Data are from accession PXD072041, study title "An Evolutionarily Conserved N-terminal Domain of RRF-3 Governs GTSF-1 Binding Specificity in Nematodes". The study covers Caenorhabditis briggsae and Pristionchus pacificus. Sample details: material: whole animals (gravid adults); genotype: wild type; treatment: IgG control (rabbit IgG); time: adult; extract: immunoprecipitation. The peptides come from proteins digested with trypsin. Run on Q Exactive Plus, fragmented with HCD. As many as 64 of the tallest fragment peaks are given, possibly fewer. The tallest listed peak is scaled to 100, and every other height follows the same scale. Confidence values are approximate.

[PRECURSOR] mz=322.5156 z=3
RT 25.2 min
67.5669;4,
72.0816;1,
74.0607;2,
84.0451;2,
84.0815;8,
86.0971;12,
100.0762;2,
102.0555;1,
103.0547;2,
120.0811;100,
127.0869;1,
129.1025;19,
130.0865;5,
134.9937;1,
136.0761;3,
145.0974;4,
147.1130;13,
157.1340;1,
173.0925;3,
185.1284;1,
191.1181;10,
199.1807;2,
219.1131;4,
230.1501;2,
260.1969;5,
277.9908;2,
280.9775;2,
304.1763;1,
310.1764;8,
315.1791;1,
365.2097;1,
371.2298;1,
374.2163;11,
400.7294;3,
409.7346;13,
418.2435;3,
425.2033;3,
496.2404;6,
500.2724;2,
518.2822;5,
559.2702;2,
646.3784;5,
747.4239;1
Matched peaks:
147.11: y1
74.06: y1 2+
260.20: y2
518.28: y4
646.38: y5
747.42: y6
374.22: y6 2+
409.73: y7 2+
219.11: b2
129.10: y1-H2O
130.09: y1-NH3
371.23: y3-H2O
500.27: y4-H2O
315.18: y5-NH3 2+
365.21: y6-H2O 2+
400.73: y7-H2O 2+
191.12: a2
145.10: internal-AT-CO
173.09: internal-AT
230.15: internal-TK
84.05: immonium E-H2O
84.08: immonium K-NH3
86.10: immonium L/I
102.06: immonium E
120.08: immonium F
Rank 1: FATKEEIK (99%)
PTMs: none
Elemental formula: C44H72N10O14
Cleavages seen: 6 of 7
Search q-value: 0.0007
Neutral mass: 964.525 Da